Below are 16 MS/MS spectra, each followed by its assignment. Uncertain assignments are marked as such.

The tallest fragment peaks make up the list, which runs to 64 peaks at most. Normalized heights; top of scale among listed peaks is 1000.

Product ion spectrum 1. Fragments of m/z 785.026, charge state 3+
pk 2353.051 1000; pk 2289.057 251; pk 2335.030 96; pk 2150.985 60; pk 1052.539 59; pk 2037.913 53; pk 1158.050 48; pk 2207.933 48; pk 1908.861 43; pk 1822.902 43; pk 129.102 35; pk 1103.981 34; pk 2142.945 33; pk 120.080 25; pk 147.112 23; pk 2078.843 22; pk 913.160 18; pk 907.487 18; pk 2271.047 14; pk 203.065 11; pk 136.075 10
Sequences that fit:
  SDLEMQYETLQEELM[+15.9949]ALKK and a calcium ion in place of two protons (+37.947 Da), position not fixed by the fragments (speculative, 25%)
  SDLEM[+15.9949]QYETLQEELMALKK plus a calcium ion in place of two protons (+37.947 Da), site not determined (speculative, 15%)
Peak identities (first sequence):
129.102  y1-H2O
136.075  Y immonium
147.112  y1
203.065  b2
1103.981  b18++
1908.861  y15
2037.913  y16
2078.843  b17
2142.945  b18-CH4SO
2150.985  y17
2353.051  prec

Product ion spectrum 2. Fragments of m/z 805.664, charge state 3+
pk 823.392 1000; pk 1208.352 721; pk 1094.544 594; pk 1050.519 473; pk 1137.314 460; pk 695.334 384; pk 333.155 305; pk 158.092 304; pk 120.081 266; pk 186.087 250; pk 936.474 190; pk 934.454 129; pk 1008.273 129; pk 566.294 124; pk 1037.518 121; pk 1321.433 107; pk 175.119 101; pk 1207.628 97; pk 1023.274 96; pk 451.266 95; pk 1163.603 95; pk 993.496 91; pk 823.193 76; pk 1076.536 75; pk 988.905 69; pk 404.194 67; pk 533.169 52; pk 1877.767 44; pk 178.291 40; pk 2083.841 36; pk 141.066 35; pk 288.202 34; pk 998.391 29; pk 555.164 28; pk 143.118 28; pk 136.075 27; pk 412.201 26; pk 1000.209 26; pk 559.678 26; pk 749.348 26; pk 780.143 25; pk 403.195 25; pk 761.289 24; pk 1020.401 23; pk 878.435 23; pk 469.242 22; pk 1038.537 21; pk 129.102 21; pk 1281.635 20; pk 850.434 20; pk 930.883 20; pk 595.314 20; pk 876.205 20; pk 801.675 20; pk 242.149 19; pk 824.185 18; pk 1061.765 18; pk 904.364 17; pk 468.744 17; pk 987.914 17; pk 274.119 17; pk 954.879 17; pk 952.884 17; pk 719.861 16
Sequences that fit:
  NAFAC[+57.0215]FDEEAIGTIQEDYLR plus an iron(III) ion in place of three protons (+52.911 Da), site not determined (good, 90%)
Peak identities:
120.081  F immonium
136.075  Y immonium
158.092  a2
175.119  y1
186.087  b2
242.149  internal IQ
288.202  y2
333.155  b3
403.195  y6-H2O++
404.194  b4
412.201  y6++
451.266  y3
468.744  y7++
566.294  y4
595.314  y10-H2O++
695.334  y5
823.392  y6
936.474  y7
1008.273  b8
1037.518  y8
1076.536  y9-H2O
1094.544  y9
1137.314  b9
1207.628  y10
1208.352  b10
1321.433  b11

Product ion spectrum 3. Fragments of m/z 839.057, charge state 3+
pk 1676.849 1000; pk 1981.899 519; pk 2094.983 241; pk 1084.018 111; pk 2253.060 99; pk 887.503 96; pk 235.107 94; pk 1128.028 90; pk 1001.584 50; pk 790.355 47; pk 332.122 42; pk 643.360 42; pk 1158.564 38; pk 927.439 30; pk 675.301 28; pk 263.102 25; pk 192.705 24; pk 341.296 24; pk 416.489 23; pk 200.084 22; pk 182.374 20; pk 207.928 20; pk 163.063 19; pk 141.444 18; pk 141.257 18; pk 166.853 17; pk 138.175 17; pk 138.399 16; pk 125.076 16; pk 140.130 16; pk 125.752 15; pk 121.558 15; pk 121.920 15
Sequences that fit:
  DFSALESQLQDTQELLQEENR, carrying a sodium ion in place of a proton (+21.982 Da) at an undetermined site (speculative, 35%)
Peak identities:
235.107  a2
263.102  b2
332.122  b3-H2O
675.301  y5
1158.564  y9
1981.899  y16
2094.983  y17
2253.060  y19

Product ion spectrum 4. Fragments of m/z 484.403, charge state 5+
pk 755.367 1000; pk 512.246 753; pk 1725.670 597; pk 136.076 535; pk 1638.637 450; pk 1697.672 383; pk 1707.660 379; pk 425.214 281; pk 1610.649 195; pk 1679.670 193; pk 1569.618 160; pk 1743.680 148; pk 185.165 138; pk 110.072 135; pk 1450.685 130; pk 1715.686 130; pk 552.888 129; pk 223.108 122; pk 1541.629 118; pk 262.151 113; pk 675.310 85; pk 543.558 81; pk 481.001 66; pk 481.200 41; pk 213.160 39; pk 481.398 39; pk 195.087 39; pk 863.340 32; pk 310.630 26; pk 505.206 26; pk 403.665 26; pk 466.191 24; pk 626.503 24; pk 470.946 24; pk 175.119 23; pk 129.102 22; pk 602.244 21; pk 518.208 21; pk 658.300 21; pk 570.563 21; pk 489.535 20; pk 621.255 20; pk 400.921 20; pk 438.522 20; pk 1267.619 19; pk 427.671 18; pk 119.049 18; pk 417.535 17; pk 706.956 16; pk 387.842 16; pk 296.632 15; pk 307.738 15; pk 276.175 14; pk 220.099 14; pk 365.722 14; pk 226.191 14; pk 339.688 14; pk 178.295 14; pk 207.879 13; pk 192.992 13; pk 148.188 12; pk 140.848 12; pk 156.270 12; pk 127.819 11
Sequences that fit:
  HGSGSGHSSSHGQHGSGSS[+27.9949]YSYSR (speculative, 15%)
  HGSGSGHSSSHGQHGSGS[+27.9949]SYSYSR (speculative, 10%)
  HGSGSGHSSSHGQHGS[+27.9949]GSSYSYSR (speculative, 10%)
Peak identities (first sequence):
110.072  H immonium
136.076  Y immonium
175.119  y1
195.087  b2
262.151  y2
310.630  b7++
425.214  y3
481.001  prec-NH3^5
481.200  prec-NH3^5 iso1
481.398  prec-NH3^5 iso2
512.246  y4
543.558  b18+++
602.244  b13++
675.310  y5
863.340  b10-H2O
1541.629  b17
1610.649  b18-H2O
1715.686  a19
1725.670  b19-H2O
1743.680  b19

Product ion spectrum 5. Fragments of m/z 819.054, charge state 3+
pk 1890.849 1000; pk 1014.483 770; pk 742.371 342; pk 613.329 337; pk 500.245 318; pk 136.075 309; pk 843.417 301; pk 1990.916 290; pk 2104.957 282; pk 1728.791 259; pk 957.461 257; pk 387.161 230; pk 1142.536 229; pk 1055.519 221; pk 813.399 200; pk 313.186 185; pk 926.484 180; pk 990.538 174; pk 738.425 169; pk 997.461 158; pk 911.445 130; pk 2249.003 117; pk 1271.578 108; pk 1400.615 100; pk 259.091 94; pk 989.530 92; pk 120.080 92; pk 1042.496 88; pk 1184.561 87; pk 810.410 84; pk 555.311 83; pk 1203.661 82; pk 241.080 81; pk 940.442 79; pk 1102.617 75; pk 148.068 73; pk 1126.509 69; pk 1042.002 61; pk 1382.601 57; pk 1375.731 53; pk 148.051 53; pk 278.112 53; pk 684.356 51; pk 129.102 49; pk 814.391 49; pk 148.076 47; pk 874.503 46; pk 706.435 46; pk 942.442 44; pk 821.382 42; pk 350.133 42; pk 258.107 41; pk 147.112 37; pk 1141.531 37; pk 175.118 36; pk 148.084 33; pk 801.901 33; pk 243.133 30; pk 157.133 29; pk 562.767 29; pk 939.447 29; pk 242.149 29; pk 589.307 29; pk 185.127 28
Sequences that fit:
  IAQLEEELEEEQGNTELIN[-17.0265]DR (fair, 75%)
Peak identities:
157.133  a2
175.118  y1
185.127  b2
241.080  internal EE-H2O
242.149  internal QL
243.133  internal LE
258.107  internal EQ
259.091  internal EE
313.186  b3
387.161  y3
500.245  y4
555.311  b5
562.767  y10-H2O++
613.329  y5
684.356  b6
742.371  y6
813.399  b7
843.417  y7
926.484  b8
939.447  y8-H2O
940.442  y8-NH3
957.461  y8
997.461  y9-NH3
1014.483  y9
1055.519  b9
1142.536  y10
1184.561  b10
1271.578  y11
1382.601  y12-H2O
1400.615  y12

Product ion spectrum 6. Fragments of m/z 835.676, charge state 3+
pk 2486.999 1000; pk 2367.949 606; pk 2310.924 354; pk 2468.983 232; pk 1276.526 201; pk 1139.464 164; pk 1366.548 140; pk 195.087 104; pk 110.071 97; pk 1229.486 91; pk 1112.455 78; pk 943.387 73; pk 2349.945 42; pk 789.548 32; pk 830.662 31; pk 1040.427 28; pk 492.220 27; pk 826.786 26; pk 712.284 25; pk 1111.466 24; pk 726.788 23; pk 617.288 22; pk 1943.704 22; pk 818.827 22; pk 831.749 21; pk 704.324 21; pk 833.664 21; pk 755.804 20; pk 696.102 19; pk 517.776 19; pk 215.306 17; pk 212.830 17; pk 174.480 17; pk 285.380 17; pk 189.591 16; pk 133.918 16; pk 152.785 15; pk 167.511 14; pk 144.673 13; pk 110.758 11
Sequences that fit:
  HGSGSGHSSSYGQHGSGSGWS[+27.9949]SSSGR (speculative, 5%)
  HGSGSGHSSSYGQHGSGSGWSS[+27.9949]SSGR (speculative, 5%)
  HGSGSGHSSSYGQHGSGSGWSSS[+27.9949]SGR (speculative, 5%)
  HGSGSGHSSSYGQHGSGSGWSSSS[+27.9949]GR (speculative, 5%)
Peak identities (first sequence):
110.071  H immonium
195.087  b2
712.284  b15++
755.804  b16++
818.827  b18-H2O++
943.387  y19++
1040.427  y21++
1112.455  y23++
1139.464  y12
1229.486  b13
1276.526  y13
1366.548  b14
2310.924  y24
2349.945  y25-H2O
2367.949  y25

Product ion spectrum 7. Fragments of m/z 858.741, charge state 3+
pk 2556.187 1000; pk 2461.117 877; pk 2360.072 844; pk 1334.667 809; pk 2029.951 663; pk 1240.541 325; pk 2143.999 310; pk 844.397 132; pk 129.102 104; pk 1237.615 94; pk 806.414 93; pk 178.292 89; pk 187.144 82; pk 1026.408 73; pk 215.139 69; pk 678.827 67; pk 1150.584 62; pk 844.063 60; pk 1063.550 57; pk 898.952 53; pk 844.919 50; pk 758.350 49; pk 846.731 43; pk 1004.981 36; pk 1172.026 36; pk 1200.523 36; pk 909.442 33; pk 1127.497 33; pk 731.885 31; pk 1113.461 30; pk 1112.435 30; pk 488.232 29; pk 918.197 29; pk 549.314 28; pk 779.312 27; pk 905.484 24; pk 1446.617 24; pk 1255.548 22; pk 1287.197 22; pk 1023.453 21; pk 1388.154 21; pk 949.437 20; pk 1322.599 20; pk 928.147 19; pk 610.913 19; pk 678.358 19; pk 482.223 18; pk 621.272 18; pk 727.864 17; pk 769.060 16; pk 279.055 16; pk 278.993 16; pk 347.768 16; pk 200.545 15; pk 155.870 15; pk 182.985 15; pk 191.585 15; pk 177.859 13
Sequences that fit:
  ITSENPDEGFKPSSGTVQELNFR and a sodium ion in place of a proton (+21.982 Da), position not fixed by the fragments (good, 90%)
Peak identities:
187.144  a2
215.139  b2
549.314  y4
678.358  y5
731.885  y13++
758.350  y20+++
806.414  y6
905.484  y7
909.442  y16++
1063.550  y9
1150.584  y10
1172.026  y21-NH3++
1237.615  y11
1240.541  b11
1334.667  y12
2029.951  y18
2143.999  y19
2360.072  y21
2461.117  y22

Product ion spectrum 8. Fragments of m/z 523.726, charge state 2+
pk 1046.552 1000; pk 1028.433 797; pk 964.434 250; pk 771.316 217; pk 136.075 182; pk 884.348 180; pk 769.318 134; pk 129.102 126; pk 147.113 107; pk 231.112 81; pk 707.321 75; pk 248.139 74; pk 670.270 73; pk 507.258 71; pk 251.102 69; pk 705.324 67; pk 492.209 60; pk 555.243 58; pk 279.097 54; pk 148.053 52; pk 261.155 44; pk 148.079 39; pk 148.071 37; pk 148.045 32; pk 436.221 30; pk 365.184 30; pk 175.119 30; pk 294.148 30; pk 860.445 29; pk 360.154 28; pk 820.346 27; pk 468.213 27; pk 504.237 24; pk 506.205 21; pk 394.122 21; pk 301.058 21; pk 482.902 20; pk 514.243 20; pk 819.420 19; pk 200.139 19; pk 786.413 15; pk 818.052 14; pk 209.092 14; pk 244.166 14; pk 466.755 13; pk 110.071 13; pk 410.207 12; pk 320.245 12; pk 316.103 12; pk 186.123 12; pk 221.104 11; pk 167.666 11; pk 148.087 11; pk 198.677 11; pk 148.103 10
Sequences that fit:
  QFTS[+27.9949]SSSM[+15.9949]K (good, 90%)
PTMs: formylation on S4 and oxidation on M8
Calculated monoisotopic mass: 1045.4386 Da
Backbone bonds with an ion: 6 of 8
Peak identities:
129.102  y1-H2O
147.113  y1
248.139  a2
294.148  y2
360.154  b3-NH3
468.213  y4
492.209  b4
555.243  y5
670.270  y6
707.321  y7-CH4SO
771.316  y7

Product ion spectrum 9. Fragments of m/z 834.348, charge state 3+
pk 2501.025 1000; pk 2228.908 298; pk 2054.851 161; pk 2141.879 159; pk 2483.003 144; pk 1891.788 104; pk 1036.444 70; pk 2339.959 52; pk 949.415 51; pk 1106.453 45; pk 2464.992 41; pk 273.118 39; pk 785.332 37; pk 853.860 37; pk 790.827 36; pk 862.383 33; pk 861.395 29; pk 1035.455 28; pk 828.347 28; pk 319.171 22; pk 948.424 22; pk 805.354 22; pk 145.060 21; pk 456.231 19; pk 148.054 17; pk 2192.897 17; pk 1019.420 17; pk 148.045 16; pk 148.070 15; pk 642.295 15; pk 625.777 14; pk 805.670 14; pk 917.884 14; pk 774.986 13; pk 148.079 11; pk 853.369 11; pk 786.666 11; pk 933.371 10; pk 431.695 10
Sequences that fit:
  SGQSSYGQHSSGSSQSSGYGQ[+0.9840]HGSR (good, 95%)
PTMs: deamidation on Q21
Calculated monoisotopic mass: 2500.0235 Da
Backbone bonds with an ion: 17 of 24
Peak identities:
145.060  b2
273.118  b3
319.171  y3
431.695  y8++
456.231  y4
642.295  y6
785.332  y16++
805.354  y7
828.347  prec-H2O+++
853.860  y17++
862.383  y8
917.884  y18++
949.415  y9
1019.420  b10
1036.444  y10
1106.453  b11
1891.788  y19
2054.851  y20
2141.879  y21
2228.908  y22
2339.959  y23-NH3
2501.025  prec

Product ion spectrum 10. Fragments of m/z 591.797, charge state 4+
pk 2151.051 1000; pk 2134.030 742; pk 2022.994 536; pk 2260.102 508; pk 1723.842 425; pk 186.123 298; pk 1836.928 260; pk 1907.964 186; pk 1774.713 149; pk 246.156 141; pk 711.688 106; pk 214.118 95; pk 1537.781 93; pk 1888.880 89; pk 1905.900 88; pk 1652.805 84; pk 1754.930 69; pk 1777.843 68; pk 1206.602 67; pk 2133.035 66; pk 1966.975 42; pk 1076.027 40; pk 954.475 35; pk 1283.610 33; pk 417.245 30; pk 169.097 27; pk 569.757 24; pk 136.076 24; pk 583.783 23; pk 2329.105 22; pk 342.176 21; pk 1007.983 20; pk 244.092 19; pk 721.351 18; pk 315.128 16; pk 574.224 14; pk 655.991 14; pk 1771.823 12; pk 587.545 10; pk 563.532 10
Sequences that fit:
  NVQDAIADAEQRGEH[+57.0215]ALKDAR (speculative, 15%)
  NVQDAIADAEQRGEHALK[+57.0215]DAR (speculative, 10%)
Peak identities (first sequence):
186.123  a2
214.118  b2
244.092  internal QD
246.156  y2
315.128  internal QDA
342.176  b3
587.545  prec-NH3++++
1076.027  y19++
1537.781  y13
1652.805  y14
1723.842  y15
1836.928  y16
1907.964  y17
2022.994  y18
2133.035  y19-H2O
2134.030  y19-NH3
2151.051  y19

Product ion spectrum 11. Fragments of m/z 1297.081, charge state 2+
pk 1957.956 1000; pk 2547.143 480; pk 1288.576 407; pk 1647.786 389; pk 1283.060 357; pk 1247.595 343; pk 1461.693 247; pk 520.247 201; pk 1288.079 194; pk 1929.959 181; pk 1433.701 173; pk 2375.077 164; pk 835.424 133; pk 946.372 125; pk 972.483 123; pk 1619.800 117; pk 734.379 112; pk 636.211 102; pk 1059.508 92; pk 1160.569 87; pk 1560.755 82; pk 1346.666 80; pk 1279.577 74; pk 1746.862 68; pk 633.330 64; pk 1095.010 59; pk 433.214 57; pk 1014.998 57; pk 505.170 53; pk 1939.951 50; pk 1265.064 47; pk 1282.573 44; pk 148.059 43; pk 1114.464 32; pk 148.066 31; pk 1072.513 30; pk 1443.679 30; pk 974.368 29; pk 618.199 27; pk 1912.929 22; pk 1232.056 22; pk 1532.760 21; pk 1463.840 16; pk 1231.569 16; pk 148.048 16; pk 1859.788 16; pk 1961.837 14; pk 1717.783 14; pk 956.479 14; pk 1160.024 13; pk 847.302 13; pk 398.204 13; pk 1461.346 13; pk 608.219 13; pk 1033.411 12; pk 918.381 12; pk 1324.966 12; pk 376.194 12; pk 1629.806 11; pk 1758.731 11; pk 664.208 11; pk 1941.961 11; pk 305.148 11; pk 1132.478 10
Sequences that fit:
  MSGEC[+57.0215]APNVSVS[+27.9949]VSTSHTTISGGGSR (good, 90%)
PTMs: carbamidomethylation on C5 and formylation on S12
Calculated monoisotopic mass: 2592.1544 Da
Backbone bonds with an ion: 20 of 25
Peak identities:
376.194  y4
398.204  internal PNVS
433.214  y5
520.247  y6
608.219  a6
618.199  b6-H2O
633.330  y7
636.211  b6
734.379  y8
835.424  y9
847.302  b8
918.381  a9
946.372  b9
972.483  y10
1014.998  y21++
1033.411  b10
1059.508  y11
1095.010  y22++
1114.464  b11-H2O
1132.478  b11
1160.569  y12
1231.569  y25++
1247.595  y13
1288.079  prec-H2O++
1288.576  prec-NH3++
1346.666  y14
1443.679  y15-H2O
1461.693  y15
1560.755  y16
1647.786  y17
1746.862  y18
1758.731  b17
1859.788  b18
1939.951  y20-H2O
1957.956  y20
2375.077  y24

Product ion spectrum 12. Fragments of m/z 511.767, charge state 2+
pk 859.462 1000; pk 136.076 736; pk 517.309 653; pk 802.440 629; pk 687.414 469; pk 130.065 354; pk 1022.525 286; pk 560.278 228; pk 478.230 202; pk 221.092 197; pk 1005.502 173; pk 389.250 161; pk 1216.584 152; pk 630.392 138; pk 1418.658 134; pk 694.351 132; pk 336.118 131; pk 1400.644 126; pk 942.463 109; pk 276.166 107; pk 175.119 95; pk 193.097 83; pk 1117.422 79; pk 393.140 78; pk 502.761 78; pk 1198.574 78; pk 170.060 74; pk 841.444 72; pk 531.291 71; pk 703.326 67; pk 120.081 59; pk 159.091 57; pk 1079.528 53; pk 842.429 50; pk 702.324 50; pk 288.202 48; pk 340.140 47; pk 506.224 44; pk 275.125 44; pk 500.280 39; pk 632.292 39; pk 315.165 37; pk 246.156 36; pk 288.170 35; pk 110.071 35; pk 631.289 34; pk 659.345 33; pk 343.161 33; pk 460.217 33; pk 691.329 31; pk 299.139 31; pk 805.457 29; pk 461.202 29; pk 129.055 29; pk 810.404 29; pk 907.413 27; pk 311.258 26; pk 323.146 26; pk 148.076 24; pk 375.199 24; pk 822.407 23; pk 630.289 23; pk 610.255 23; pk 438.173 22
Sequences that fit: no confident match

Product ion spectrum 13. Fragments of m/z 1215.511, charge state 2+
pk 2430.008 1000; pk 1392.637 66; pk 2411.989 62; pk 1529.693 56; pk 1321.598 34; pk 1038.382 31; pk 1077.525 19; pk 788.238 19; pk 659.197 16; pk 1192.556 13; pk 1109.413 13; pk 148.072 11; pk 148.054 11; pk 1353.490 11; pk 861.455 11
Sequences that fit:
  C[+57.0215]EEQ[-17.0265]EELHAEDSEGLTTQWR (speculative, 35%)
Peak identities:
659.197  b5
788.238  b6
861.455  y7
1038.382  b8
1077.525  y9
1109.413  b9
1192.556  y10
1321.598  y11
1353.490  b11
1392.637  y12
1529.693  y13
2430.008  prec

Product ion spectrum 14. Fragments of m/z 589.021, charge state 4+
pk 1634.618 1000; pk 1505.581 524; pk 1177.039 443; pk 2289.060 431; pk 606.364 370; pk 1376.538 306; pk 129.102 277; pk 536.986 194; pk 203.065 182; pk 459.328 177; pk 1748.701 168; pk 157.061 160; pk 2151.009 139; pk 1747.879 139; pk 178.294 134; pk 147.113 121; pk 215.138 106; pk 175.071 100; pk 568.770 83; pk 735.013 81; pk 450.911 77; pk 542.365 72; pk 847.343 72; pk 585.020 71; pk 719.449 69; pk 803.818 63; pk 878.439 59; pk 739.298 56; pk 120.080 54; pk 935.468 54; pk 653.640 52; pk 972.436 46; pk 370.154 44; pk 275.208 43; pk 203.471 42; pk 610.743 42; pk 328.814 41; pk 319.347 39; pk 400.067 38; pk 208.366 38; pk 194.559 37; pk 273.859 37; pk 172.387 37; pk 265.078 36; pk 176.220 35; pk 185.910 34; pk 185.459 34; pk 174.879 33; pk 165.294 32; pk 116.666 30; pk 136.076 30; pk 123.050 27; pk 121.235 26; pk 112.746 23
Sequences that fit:
  SDLEMQYETLQEELM[+15.9949]ALKK with a calcium ion in place of two protons (+37.947 Da); the site is not settled (tentative, 40%)
Peak identities:
129.102  y1-H2O
136.076  Y immonium
147.113  y1
175.071  a2
203.065  b2
215.138  internal TL
275.208  y2
459.328  y4
542.365  y5-CH4SO
606.364  y5
719.449  y6
1177.039  prec++
1376.538  b11
1505.581  b12
1634.618  b13
2151.009  y17

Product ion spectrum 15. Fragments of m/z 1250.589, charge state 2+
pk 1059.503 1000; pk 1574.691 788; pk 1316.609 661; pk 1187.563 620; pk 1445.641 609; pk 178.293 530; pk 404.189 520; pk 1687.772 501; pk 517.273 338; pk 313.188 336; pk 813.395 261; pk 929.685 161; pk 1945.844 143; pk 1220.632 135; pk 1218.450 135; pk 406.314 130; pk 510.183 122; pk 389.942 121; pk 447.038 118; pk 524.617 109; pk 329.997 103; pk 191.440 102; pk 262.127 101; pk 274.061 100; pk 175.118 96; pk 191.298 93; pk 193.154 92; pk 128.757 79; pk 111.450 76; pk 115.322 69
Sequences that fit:
  IAQLEEELEEEQGNT[+27.9949]ELINDR (good, 85%)
PTMs: formylation on T15
Calculated monoisotopic mass: 2499.1613 Da
Backbone bonds with an ion: 11 of 20
Peak identities:
175.118  y1
313.188  b3
404.189  y3
517.273  y4
813.395  b7
1059.503  y9
1187.563  y10
1316.609  y11
1445.641  y12
1574.691  y13
1687.772  y14
1945.844  y16

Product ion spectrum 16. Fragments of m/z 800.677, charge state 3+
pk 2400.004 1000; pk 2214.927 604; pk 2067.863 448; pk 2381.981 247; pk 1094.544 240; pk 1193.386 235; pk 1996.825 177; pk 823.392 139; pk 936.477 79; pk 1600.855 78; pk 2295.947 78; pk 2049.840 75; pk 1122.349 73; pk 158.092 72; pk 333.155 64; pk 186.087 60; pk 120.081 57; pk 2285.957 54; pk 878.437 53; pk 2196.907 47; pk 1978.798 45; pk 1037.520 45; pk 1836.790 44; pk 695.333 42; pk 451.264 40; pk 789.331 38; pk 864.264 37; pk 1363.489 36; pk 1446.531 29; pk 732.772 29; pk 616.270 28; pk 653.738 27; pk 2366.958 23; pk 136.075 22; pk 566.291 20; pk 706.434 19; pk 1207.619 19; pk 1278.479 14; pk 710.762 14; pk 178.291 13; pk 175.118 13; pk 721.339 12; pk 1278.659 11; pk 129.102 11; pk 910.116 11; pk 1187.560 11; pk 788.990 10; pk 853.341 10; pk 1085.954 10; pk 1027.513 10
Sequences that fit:
  NAFAC[+57.0215]FDEEAIGTIQEDYLR with a calcium ion in place of two protons (+37.947 Da) (unlocalised) (good, 90%)
Peak identities:
120.081  F immonium
136.075  Y immonium
158.092  a2
175.118  y1
186.087  b2
333.155  b3
451.264  y3
566.291  y4
695.333  y5
823.392  y6
936.477  y7
1037.520  y8
1094.544  y9
1122.349  b9
1193.386  b10
1207.619  y10
1278.659  y11
1363.489  b12
1446.531  b13-H2O
1836.790  y15
1978.798  y16-H2O
1996.825  y16
2049.840  y17-H2O
2067.863  y17
2196.907  y18-H2O
2214.927  y18
2285.957  y19
2400.004  prec

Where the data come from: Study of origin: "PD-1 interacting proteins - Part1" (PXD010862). Derived from Mus musculus. The study identifies proteins interacting with the coinhibitory receptor PD-1 in primary mouse CD4+ effector T cells by affinity purification of endogenously Twin-Strep-tagged PD-1 followed by mass spectrometry. Cells from PD-1-OST knock-in mice and from wild-type control mice were left unstimulated or treated with pervanadate for 2, 5 or 15 min, in three independent biological replicates. Proteins were cut into peptides with trypsin. Measured on Orbitrap Fusion Lumos. Note that fragments of known charge are reported as if singly charged.